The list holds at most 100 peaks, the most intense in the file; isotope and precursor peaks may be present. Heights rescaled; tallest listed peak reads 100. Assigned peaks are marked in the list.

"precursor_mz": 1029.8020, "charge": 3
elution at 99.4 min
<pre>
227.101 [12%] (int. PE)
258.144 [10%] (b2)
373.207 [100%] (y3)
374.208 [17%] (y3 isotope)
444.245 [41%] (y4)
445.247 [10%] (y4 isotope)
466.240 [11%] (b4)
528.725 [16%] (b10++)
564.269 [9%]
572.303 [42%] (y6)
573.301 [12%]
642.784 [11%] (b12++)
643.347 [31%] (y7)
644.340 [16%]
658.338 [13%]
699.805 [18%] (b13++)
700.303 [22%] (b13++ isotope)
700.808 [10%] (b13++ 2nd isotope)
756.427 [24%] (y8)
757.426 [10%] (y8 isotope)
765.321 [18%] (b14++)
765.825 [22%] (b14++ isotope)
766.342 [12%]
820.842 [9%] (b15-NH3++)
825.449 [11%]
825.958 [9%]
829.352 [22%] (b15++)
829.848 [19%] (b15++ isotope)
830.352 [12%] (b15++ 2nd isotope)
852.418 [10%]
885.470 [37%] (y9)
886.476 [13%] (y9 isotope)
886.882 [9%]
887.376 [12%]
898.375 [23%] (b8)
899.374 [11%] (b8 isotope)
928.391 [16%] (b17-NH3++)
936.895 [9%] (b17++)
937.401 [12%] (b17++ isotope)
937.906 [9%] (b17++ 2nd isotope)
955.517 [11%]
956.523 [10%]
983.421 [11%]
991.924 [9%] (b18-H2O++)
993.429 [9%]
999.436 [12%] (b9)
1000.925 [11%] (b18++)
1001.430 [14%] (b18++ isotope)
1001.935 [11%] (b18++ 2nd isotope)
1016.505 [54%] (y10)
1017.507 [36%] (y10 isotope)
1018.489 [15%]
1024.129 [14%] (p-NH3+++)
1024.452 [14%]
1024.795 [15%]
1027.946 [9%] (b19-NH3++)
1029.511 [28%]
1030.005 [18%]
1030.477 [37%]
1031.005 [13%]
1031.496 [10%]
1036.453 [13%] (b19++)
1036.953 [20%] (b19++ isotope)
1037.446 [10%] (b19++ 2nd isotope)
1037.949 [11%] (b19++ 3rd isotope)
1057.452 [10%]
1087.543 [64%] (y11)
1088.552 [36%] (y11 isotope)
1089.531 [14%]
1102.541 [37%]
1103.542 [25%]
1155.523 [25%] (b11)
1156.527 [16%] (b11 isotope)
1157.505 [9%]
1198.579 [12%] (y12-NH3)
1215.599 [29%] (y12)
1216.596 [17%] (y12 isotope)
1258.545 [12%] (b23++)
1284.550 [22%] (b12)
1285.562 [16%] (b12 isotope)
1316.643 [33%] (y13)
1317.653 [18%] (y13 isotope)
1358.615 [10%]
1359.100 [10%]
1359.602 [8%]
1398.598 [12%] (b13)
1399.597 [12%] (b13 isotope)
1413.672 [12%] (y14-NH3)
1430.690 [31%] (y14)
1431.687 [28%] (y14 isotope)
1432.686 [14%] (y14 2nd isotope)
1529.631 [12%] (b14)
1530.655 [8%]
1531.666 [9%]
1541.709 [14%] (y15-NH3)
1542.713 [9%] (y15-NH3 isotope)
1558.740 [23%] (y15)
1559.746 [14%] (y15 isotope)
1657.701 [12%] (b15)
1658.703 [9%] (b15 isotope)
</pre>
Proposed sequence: KEHASC[Carbamidomethyl]GQTGVENMQNTQAMELAGAAPEK
Reliability: 99%
Other possibilities: none
Formula: C124H203N39O47S3; Calculated mass: 3086.3856 Da; Mass error: -0.5 ppm; Matched intensity: 75%; Protein: Midasin (MDN1, Q9NU22); Protein positions: 5028-5056; Residues whose order the peaks leave open: K1-E2, H3-A4, S5-Q8, G24-A25, P27-K29

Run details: Sample: Homo sapiens. The digestion used trypsin. Frag. method: HCD.